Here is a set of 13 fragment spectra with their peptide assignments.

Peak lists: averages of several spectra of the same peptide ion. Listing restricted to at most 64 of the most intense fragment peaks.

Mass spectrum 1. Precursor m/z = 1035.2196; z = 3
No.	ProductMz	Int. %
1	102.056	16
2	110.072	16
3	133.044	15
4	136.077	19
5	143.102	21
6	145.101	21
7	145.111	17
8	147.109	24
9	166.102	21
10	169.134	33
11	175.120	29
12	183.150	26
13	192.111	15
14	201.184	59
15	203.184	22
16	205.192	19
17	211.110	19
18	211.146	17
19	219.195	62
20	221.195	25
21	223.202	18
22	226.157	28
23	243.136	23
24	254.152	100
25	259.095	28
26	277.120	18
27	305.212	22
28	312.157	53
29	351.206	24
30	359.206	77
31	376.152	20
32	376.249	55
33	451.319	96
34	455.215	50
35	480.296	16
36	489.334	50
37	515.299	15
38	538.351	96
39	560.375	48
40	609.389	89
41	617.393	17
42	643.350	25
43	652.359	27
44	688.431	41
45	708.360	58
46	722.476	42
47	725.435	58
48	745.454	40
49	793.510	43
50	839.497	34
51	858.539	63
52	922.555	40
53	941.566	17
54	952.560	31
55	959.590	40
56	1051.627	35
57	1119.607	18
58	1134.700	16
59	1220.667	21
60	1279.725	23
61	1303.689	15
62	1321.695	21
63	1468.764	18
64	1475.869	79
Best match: [iTRAQ8plex]-ALAGAGLTC[Carbamidomethyl]TTFEN[Deamidated]GAEVLEALASK[iTRAQ8plex], confident
Theoretical neutral mass: 3102.6368 Da | Bonds covered: 19 of 24 | Protein match: DNA-binding transcriptional regulator NtrC (glnG, P0AFB8) | Order not fixed by the main ion series: E13-E17, V18-L19
What each peak is:
m/z 451.319: y1 +K[iTRAQ8plex]
m/z 538.351: y2 +S
m/z 609.389: y3 +A
m/z 722.476: y4 +L
m/z 793.510: y5 +A
m/z 922.555: y6 +E
m/z 1134.700: y8 +VL
m/z 376.249: b1 +[iTRAQ8plex]-A
m/z 489.334: b2 +L
m/z 560.375: b3 +A
m/z 617.393: b4 +G
m/z 688.431: b5 +A
m/z 745.454: b6 +G
m/z 858.539: b7 +L
m/z 959.590: b8 +T
m/z 1119.607: b9 +C[Carbamidomethyl]
m/z 1220.667: b10 +T
m/z 1321.695: b11 +T
m/z 1468.764: b12 +F
m/z 941.566: b8-H2O
m/z 1303.689: b11-H2O
m/z 243.136: internal LE
m/z 277.120: internal FE
m/z 102.056: imm(E)
m/z 133.044: imm(C(cam))
m/z 305.212: cleaved tag

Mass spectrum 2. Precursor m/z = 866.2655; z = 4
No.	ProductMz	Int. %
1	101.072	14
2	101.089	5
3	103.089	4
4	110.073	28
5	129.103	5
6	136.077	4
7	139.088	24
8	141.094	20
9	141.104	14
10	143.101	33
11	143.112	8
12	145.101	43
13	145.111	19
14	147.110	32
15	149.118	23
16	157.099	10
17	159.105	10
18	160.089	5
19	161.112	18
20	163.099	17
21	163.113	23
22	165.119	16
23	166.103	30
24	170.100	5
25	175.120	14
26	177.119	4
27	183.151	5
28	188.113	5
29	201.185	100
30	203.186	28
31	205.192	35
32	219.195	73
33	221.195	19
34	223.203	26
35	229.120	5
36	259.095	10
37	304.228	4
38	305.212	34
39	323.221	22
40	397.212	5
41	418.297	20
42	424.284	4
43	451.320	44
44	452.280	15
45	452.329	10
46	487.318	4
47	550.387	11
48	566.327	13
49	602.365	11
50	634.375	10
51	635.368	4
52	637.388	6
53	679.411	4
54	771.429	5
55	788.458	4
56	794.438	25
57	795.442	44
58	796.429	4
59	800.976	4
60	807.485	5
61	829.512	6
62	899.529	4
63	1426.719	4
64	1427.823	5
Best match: [iTRAQ8plex]-ISEHK[iTRAQ8plex]PEAVK[iTRAQ8plex]PLADVQEQVK[iTRAQ8plex], fairly confident
Theoretical neutral mass: 3461.0328 Da | Bonds covered: 7 of 19 | Protein match: Periplasmic chaperone PpiD (ppiD, P0ADY1) | Order not fixed by the main ion series: S2-E3, P6-Q16, E17-Q18
What each peak is:
m/z 451.320: y1 +K[iTRAQ8plex]
m/z 550.387: y2 +V
m/z 807.485: y4 +EQ
m/z 418.297: b1 +[iTRAQ8plex]-I
m/z 634.375: b3 +SE
m/z 771.429: b4 +H
m/z 602.365: b5^2+ +K[iTRAQ8plex]
m/z 566.327: y7-H2O^2+
m/z 487.318: b2-H2O
m/z 101.072: imm(Q)
m/z 110.073: imm(H)
m/z 305.212: cleaved tag
m/z 452.329: y1 13C
m/z 635.368: b3 13C

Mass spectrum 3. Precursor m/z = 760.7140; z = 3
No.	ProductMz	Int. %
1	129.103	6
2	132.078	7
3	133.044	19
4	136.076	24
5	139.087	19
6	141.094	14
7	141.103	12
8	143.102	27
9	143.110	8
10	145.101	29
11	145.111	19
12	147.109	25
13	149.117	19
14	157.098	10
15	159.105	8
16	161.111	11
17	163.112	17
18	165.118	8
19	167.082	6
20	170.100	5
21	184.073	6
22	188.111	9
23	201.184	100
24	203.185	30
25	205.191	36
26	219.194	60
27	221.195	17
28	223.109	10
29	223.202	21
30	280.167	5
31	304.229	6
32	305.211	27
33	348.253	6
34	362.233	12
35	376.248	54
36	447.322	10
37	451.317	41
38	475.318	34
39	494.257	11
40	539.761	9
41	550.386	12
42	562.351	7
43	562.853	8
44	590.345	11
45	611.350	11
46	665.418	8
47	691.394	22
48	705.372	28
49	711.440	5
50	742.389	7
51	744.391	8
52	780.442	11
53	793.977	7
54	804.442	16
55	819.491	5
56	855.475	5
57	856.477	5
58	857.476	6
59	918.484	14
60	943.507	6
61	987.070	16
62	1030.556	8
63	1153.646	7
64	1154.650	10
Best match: [iTRAQ8plex]-GLN[Deamidated]DVNC[Carbamidomethyl]ATSYDDVK[iTRAQ8plex], confident
Theoretical neutral mass: 2279.1201 Da | Bonds covered: 11 of 14 | Protein match: Respiratory nitrate reductase 1 alpha chain (narG, P09152) | Order not fixed by the main ion series: C7-S10
What each peak is:
m/z 451.317: y1 +K[iTRAQ8plex]
m/z 550.386: y2 +V
m/z 665.418: y3 +D
m/z 780.442: y4 +D
m/z 943.507: y5 +Y
m/z 362.233: b1 +[iTRAQ8plex]-G
m/z 475.318: b2 +L
m/z 590.345: b3 +N[Deamidated]
m/z 705.372: b4 +D
m/z 804.442: b5 +V
m/z 918.484: b6 +N
m/z 447.322: a2
m/z 562.351: a3
m/z 133.044: imm(C(cam))
m/z 136.076: imm(Y)
m/z 305.211: cleaved tag

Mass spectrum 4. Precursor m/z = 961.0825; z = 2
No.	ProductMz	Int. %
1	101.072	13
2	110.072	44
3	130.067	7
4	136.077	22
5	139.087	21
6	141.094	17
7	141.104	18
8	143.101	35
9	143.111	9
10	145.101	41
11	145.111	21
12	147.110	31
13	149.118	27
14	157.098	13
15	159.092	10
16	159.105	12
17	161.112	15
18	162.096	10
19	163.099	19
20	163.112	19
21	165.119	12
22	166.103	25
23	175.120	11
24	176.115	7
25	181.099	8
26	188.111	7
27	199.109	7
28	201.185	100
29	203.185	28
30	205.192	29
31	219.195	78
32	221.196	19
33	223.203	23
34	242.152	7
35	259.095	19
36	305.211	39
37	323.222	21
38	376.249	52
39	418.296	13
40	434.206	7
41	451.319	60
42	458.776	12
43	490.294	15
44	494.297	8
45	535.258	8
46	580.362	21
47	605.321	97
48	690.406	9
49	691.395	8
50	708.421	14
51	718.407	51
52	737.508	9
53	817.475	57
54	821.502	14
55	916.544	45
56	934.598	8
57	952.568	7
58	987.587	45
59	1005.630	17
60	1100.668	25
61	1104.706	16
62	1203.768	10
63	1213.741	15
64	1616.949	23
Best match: [iTRAQ8plex]-ANDIVVALLQEK[iTRAQ8plex], confident
Theoretical neutral mass: 1920.1505 Da | Bonds covered: 11 of 11 | Protein match: Isoleucine--tRNA ligase (ileS, P00956) | Order not fixed by the main ion series: none
What each peak is:
m/z 451.319: y1 +K[iTRAQ8plex]
m/z 580.362: y2 +E
m/z 708.421: y3 +Q
m/z 821.502: y4 +L
m/z 934.598: y5 +L
m/z 1005.630: y6 +A
m/z 1104.706: y7 +V
m/z 1203.768: y8 +V
m/z 376.249: b1 +[iTRAQ8plex]-A
m/z 490.294: b2 +N
m/z 605.321: b3 +D
m/z 718.407: b4 +I
m/z 817.475: b5 +V
m/z 916.544: b6 +V
m/z 987.587: b7 +A
m/z 1100.668: b8 +L
m/z 1213.741: b9 +L
m/z 690.406: y3-H2O
m/z 691.395: y3-NH3
m/z 952.568: prec-NH3^2+
m/z 101.072: imm(Q)
m/z 305.211: cleaved tag

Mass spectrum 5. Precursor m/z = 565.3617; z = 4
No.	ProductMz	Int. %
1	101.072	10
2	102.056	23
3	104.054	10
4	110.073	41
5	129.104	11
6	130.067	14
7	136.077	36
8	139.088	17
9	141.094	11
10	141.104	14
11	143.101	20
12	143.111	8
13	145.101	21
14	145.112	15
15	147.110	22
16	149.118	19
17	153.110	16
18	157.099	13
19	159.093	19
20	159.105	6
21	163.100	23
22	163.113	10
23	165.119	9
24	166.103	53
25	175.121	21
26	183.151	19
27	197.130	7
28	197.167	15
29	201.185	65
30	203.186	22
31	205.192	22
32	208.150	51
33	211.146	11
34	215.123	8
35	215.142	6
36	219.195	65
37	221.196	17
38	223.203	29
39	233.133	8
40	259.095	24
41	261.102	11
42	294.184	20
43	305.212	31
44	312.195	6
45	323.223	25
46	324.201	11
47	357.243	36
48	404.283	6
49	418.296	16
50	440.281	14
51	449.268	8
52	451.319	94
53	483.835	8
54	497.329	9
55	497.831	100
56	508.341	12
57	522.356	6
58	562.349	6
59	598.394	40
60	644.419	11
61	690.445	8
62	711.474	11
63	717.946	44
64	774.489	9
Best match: [iTRAQ8plex]-GSLK[iTRAQ8plex]PLTEIIFK[iTRAQ8plex], confident
Theoretical neutral mass: 2257.4178 Da | Bonds covered: 7 of 11 | Order not fixed by the main ion series: G1-S2, P5-E8
What each peak is:
m/z 451.319: y1 +K[iTRAQ8plex]
m/z 598.394: y2 +F
m/z 711.474: y3 +I
m/z 449.268: b2 +[iTRAQ8plex]-GS
m/z 562.349: b3 +L
m/z 497.831: b4^2+ +K[iTRAQ8plex]
m/z 717.946: b8^2+
m/z 774.489: b9^2+ +I
m/z 644.419: b7-H2O^2+
m/z 294.184: internal PLT-H2O
m/z 312.195: internal PLT
m/z 102.056: imm(E)
m/z 305.212: cleaved tag

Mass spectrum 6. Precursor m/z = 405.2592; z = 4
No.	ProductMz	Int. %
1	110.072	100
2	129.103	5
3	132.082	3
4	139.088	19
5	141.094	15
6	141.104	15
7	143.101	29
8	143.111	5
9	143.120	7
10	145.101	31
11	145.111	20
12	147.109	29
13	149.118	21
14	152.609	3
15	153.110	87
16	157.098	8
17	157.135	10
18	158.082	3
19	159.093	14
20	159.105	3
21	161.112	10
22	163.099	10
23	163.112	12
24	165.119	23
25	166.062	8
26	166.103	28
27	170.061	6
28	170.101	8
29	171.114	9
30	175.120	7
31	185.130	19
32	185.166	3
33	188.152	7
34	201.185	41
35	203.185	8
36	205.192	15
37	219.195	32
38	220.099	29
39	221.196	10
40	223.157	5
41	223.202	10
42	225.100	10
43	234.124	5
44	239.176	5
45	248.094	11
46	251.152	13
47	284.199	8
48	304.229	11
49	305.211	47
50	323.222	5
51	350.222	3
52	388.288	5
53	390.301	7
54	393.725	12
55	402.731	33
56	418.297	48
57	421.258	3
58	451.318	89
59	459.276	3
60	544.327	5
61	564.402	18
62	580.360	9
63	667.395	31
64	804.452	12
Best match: [iTRAQ8plex]-IIAVIHSEK[iTRAQ8plex], confident
Theoretical neutral mass: 1617.0075 Da | Bonds covered: 7 of 8 | Protein match: Exoribonuclease 2 (rnb, P30850) | Order not fixed by the main ion series: A3-V4
What each peak is:
m/z 451.318: y1 +K[iTRAQ8plex]
m/z 580.360: y2 +E
m/z 667.395: y3 +S
m/z 804.452: y4 +H
m/z 402.731: y4^2+
m/z 459.276: y5^2+ +I
m/z 544.327: y7^2+ +AV
m/z 418.297: b1 +[iTRAQ8plex]-I
m/z 393.725: y4-H2O^2+
m/z 390.301: a1
m/z 284.199: internal IAV
m/z 350.222: internal VIH
m/z 421.258: internal AVIH
m/z 110.072: imm(H)
m/z 305.211: cleaved tag

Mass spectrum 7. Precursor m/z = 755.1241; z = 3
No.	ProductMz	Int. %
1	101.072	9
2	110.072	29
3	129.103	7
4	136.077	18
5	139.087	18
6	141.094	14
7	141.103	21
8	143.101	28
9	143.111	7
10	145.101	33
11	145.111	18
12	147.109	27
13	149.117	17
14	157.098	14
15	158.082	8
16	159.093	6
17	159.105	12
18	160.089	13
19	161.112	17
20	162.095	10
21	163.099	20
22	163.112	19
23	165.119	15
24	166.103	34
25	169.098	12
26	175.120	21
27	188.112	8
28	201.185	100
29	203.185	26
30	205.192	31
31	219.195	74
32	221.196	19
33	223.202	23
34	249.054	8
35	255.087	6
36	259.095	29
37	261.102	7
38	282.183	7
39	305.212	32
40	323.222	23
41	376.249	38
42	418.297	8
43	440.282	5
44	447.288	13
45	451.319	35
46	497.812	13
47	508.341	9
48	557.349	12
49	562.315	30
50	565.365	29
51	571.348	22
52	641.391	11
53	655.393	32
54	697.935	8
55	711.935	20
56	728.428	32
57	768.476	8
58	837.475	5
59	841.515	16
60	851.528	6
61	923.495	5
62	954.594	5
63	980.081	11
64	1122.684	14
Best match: [iTRAQ8plex]-AAN[Deamidated]K[iTRAQ8plex]FPAIIYGGK[iTRAQ8plex], confident
Theoretical neutral mass: 2262.3504 Da | Bonds covered: 11 of 12 | Protein match: Large ribosomal subunit protein bL25 (rplY, P68919) | Order not fixed by the main ion series: P6-A7
What each peak is:
m/z 451.319: y1 +K[iTRAQ8plex]
m/z 508.341: y2 +G
m/z 565.365: y3 +G
m/z 728.428: y4 +Y
m/z 841.515: y5 +I
m/z 954.594: y6 +I
m/z 1122.684: y8 +PA
m/z 851.528: y10^2+ +K[iTRAQ8plex]F
m/z 376.249: b1 +[iTRAQ8plex]-A
m/z 447.288: b2 +A
m/z 562.315: b3 +N[Deamidated]
m/z 497.812: b4^2+ +K[iTRAQ8plex]
m/z 571.348: b5^2+ +F
m/z 655.393: b7^2+ +PA
m/z 711.935: b8^2+ +I
m/z 768.476: b9^2+ +I
m/z 282.183: internal PAI
m/z 136.077: imm(Y)
m/z 305.212: cleaved tag

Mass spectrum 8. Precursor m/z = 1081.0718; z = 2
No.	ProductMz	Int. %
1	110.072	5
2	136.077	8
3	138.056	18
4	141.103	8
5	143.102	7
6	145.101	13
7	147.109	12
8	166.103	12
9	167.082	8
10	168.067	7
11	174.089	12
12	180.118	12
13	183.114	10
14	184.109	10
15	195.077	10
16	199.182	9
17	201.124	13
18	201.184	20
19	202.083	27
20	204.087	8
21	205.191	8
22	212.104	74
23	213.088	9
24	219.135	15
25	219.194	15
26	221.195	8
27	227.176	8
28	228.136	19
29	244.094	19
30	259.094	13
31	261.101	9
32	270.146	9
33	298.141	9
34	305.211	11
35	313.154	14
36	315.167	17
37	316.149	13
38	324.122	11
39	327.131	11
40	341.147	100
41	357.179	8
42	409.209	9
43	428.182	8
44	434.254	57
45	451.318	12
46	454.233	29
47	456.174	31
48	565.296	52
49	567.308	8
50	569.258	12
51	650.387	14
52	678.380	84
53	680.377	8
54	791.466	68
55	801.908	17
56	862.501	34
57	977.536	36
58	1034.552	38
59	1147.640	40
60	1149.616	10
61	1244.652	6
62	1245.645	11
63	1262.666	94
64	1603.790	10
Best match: [iTRAQ8plex]-EMLIADGIDPNELLNSL, confident
Theoretical neutral mass: 2160.1291 Da | Bonds covered: 10 of 16 | Protein match: DNA-binding protein H-NS (hns, P0ACF8) | Order not fixed by the main ion series: P10-N15, S16-L17
What each peak is:
m/z 219.135: y2 +SL
m/z 434.254: b1 +[iTRAQ8plex]-E
m/z 565.296: b2 +M
m/z 678.380: b3 +L
m/z 791.466: b4 +I
m/z 862.501: b5 +A
m/z 977.536: b6 +D
m/z 1034.552: b7 +G
m/z 1147.640: b8 +I
m/z 1262.666: b9 +D
m/z 201.124: y2-H2O
m/z 315.167: y3-H2O
m/z 316.149: y3-NH3
m/z 1244.652: b9-H2O
m/z 650.387: a3
m/z 174.089: internal NS-CO
m/z 184.109: internal PN-CO
m/z 199.182: internal LI-CO
m/z 202.083: internal NS
m/z 212.104: internal PN
m/z 213.088: internal DP
m/z 227.176: internal LI
m/z 228.136: internal LN
m/z 244.094: internal NE
m/z 327.131: internal DPN
m/z 341.147: internal PNE
m/z 357.179: internal NEL
m/z 454.233: internal PNEL
m/z 456.174: internal DPNE
m/z 567.308: internal PNELL
m/z 305.211: cleaved tag

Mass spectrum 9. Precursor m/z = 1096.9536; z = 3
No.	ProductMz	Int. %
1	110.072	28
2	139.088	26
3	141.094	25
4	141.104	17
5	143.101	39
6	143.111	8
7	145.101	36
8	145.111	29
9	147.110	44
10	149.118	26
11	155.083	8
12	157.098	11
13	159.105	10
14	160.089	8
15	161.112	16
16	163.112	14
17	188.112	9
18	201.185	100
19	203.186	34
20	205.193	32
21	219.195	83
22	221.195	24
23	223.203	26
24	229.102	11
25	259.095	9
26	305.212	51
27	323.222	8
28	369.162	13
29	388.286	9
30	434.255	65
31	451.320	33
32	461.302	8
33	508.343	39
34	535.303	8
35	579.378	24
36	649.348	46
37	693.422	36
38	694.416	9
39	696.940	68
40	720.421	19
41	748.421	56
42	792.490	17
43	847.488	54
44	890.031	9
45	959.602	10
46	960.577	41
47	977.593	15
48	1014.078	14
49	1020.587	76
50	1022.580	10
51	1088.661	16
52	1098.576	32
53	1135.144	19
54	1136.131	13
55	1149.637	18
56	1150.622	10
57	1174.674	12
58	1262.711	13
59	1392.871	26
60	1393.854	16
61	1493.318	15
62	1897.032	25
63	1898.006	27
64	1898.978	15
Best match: [iTRAQ8plex]-ETNVVLK[iTRAQ8plex]PGMTFTIEPMVNAGK[iTRAQ8plex], confident
Theoretical neutral mass: 3287.8390 Da | Bonds covered: 16 of 21 | Protein match: Methionine aminopeptidase (map, P0AE18) | Order not fixed by the main ion series: P8-T11, F12-T13, P16-M17
What each peak is:
m/z 451.320: y1 +K[iTRAQ8plex]
m/z 508.343: y2 +G
m/z 579.378: y3 +A
m/z 693.422: y4 +N
m/z 792.490: y5 +V
m/z 1020.587: y7 +PM
m/z 1149.637: y8 +E
m/z 1262.711: y9 +I
m/z 434.255: b1 +[iTRAQ8plex]-E
m/z 535.303: b2 +T
m/z 649.348: b3 +N
m/z 748.421: b4 +V
m/z 847.488: b5 +V
m/z 960.577: b6 +L
m/z 1392.871: b7 +K[iTRAQ8plex]
m/z 696.940: b7^2+
m/z 890.031: b11^2+
m/z 1014.078: b13^2+ +FT
m/z 1135.144: b15^2+ +IE
m/z 1174.674: b16-H2O^2+
m/z 720.421: a4
m/z 155.083: internal PG
m/z 229.102: internal PM
m/z 305.212: cleaved tag
m/z 694.416: y4 13C
m/z 1150.622: y8 13C
m/z 1393.854: b7 13C

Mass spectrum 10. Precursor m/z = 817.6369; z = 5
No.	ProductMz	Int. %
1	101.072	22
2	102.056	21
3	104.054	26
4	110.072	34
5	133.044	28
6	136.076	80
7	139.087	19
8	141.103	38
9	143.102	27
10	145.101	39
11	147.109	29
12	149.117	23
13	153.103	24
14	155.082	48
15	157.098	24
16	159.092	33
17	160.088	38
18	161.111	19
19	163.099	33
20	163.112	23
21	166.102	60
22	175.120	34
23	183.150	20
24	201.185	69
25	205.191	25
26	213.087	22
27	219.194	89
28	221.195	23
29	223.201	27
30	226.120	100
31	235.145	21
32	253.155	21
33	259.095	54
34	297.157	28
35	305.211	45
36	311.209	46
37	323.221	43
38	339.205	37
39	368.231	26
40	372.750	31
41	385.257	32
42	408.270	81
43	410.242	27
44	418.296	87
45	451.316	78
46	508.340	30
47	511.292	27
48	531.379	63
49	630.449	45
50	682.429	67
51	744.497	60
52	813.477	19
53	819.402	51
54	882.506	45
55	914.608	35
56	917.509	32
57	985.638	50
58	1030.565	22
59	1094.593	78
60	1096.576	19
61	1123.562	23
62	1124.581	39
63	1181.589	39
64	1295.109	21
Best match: [iTRAQ8plex]-ILVNAVAPGAIATPMN[Deamidated]GMDDSDVK[iTRAQ8plex]PDAEPSIPLR, fairly confident
Theoretical neutral mass: 4083.1482 Da | Bonds covered: 14 of 33 | Protein match: Uncharacterized oxidoreductase YohF (yohF, P33368) | Order not fixed by the main ion series: A5-V6, P8-T13, P14-N16, G17-D22, V23-K24, P25-D26, A27-E28, P29-I31, P32-L33
What each peak is:
m/z 175.120: y1 +R
m/z 385.257: y3 +PL
m/z 682.429: y6 +PSI
m/z 882.506: y8 +AE
m/z 1094.593: y10 +PD
m/z 813.477: y12^2+ +VK[iTRAQ8plex]
m/z 1123.562: y18^2+
m/z 1295.109: y21^2+ +PMN[Deamidated]
m/z 418.296: b1 +[iTRAQ8plex]-I
m/z 531.379: b2 +L
m/z 630.449: b3 +V
m/z 744.497: b4 +N
m/z 914.608: b6 +AV
m/z 985.638: b7 +A
m/z 368.231: y3-NH3
m/z 226.120: internal APG
m/z 297.157: internal APGA
m/z 339.205: internal AVAP
m/z 410.242: internal PGAIA
m/z 511.292: internal PGAIAT
m/z 102.056: imm(E)
m/z 104.054: imm(M)
m/z 305.211: cleaved tag

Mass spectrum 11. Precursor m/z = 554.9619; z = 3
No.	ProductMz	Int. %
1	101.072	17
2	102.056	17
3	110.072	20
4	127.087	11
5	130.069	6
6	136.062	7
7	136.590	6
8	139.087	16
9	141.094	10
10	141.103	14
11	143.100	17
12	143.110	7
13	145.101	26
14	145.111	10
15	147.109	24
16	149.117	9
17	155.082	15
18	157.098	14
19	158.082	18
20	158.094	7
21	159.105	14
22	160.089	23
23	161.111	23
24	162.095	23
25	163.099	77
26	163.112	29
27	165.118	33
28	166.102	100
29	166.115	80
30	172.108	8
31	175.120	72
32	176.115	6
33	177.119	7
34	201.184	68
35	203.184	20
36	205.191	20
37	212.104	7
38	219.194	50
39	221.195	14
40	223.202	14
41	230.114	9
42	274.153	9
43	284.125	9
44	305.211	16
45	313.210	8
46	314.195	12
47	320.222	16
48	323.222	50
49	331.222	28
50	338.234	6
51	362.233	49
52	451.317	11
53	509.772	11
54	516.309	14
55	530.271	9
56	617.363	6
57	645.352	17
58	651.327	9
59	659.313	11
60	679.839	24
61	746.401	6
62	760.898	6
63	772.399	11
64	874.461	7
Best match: [iTRAQ8plex]-GPGETQLETDRR, confident
Theoretical neutral mass: 1661.8640 Da | Bonds covered: 8 of 11 | Protein match: GTPase HflX (hflX, P25519) | Order not fixed by the main ion series: P2-G3, L7-E8, T9-D10
What each peak is:
m/z 175.120: y1 +R
m/z 331.222: y2 +R
m/z 166.115: y2^2+
m/z 274.153: y4^2+ +TD
m/z 509.772: y8^2+
m/z 651.327: y11^2+ +PGE
m/z 362.233: b1 +[iTRAQ8plex]-G
m/z 516.309: b3 +PG
m/z 645.352: b4 +E
m/z 746.401: b5 +T
m/z 874.461: b6 +Q
m/z 158.094: y1-NH3
m/z 313.210: y2-H2O
m/z 314.195: y2-NH3
m/z 530.271: y4-NH3
m/z 659.313: y5-NH3
m/z 772.399: y6-NH3
m/z 617.363: a4
m/z 284.125: internal PGE
m/z 101.072: imm(Q)
m/z 102.056: imm(E)
m/z 305.211: cleaved tag

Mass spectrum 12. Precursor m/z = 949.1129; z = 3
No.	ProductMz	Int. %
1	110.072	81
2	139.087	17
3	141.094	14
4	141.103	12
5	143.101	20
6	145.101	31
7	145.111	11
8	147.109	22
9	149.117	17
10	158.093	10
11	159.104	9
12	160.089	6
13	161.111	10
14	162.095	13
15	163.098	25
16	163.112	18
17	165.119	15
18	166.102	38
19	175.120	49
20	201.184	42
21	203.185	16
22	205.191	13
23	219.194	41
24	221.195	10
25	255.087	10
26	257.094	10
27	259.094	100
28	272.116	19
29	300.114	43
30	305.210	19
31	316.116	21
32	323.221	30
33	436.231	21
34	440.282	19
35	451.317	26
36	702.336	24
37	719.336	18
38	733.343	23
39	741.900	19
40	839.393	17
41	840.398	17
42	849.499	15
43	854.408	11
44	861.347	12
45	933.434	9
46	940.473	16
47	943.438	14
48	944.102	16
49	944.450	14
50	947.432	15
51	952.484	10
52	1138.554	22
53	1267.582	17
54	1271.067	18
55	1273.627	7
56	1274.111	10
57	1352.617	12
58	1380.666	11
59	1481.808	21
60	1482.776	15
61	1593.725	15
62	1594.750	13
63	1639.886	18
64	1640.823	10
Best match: [iTRAQ8plex]-C[Pyro-carbamidomethyl]RPGMFEYHLEGEIHHEFNR, fairly confident
Theoretical neutral mass: 2844.3167 Da | Bonds covered: 8 of 19 | Protein match: Xaa-Pro aminopeptidase (pepP, P15034) | Order not fixed by the main ion series: C1-H9, G12-E13, H16-E17, F18-N19
What each peak is:
m/z 175.120: y1 +R
m/z 436.231: y3 +FN
m/z 702.336: y5 +HE
m/z 839.393: y6 +H
m/z 952.484: y7 +I
m/z 1138.554: y9 +GE
m/z 1267.582: y10 +E
m/z 1380.666: y11 +L
m/z 733.343: b9^2+
m/z 854.408: b11^2+ +LE
m/z 947.432: b13^2+ +GE
m/z 158.093: y1-NH3
m/z 943.438: prec-NH3^3+
m/z 316.116: internal EGE
m/z 110.072: imm(H)
m/z 305.210: cleaved tag
m/z 840.398: y6 13C

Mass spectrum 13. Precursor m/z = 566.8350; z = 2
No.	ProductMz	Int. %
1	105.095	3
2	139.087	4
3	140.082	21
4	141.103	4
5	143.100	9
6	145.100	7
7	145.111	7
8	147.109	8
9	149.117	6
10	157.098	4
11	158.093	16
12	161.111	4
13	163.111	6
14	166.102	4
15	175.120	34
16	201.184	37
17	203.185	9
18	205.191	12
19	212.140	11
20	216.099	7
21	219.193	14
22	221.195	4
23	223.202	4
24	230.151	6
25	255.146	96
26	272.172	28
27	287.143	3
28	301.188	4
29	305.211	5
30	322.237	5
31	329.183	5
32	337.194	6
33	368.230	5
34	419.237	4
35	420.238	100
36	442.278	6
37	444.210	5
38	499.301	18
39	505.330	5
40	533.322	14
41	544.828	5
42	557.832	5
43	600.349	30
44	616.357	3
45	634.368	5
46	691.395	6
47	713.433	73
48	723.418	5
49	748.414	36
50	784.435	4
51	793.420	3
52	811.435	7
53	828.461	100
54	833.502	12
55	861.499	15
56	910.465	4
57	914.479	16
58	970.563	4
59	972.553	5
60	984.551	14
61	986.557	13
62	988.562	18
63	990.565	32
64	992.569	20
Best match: [iTRAQ8plex]-DITGGLPR, confident
Theoretical neutral mass: 1131.6555 Da | Bonds covered: 7 of 7 | Protein match: DNA-directed RNA polymerase subunit beta' (rpoC, P0A8T7) | Order not fixed by the main ion series: none
What each peak is:
m/z 175.120: y1 +R
m/z 272.172: y2 +P
m/z 442.278: y4 +GL
m/z 499.301: y5 +G
m/z 600.349: y6 +T
m/z 713.433: y7 +I
m/z 420.238: b1 +[iTRAQ8plex]-D
m/z 533.322: b2 +I
m/z 634.368: b3 +T
m/z 691.395: b4 +G
m/z 748.414: b5 +G
m/z 861.499: b6 +L
m/z 158.093: y1-NH3
m/z 255.146: y2-NH3
m/z 368.230: y3-NH3
m/z 616.357: b3-H2O
m/z 505.330: a2
m/z 833.502: a6
m/z 557.832: prec-H2O^2+
m/z 216.099: internal TGG
m/z 329.183: internal ITGG
m/z 305.211: cleaved tag

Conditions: This sample is of Escherichia coli origin. Fragmentation = HCD.